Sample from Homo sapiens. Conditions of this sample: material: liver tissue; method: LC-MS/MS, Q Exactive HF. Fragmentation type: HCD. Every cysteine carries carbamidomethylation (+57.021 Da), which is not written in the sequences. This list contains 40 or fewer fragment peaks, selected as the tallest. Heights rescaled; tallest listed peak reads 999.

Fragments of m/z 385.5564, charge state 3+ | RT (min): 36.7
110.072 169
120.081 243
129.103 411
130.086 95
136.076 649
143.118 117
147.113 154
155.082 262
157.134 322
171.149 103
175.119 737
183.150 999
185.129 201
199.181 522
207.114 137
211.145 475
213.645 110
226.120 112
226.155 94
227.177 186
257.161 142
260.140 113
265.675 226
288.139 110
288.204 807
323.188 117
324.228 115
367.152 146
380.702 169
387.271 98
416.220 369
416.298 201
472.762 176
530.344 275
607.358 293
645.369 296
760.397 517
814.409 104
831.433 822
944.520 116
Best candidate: PLLADDNKLR
Chance of being right: 0.99
Chemical formula: C50H87N15O16
Theoretical neutral mass: 1153.6455 Da
Bonds covered: 8 of 9
Organism: Homo sapiens
Neutral mass: 1153.647 Da
Stretches of unproven order: P1-L2
Fragment assignments:
| m/z | ion |
|---|---|
| 157.134 | internal-LA-CO |
| 175.119 | y1 |
| 183.150 | a2 |
| 185.129 | internal-LA |
| 199.181 | internal-LL-CO |
| 211.145 | b2 |
| 227.177 | internal-LL |
| 257.161 | y4-NH3 2+ |
| 265.675 | y4 2+ |
| 288.204 | y2 |
| 323.188 | y5 2+ |
| 324.228 | b3 |
| 380.702 | y6 2+ |
| 416.220 | y7 2+ |
| 416.298 | y3 |
| 472.762 | y8 2+ |
| 530.344 | y4 |
| 645.369 | y5 |
| 760.397 | y6 |
| 814.409 | y7-NH3 |
| 831.433 | y7 |
| 944.520 | y8 |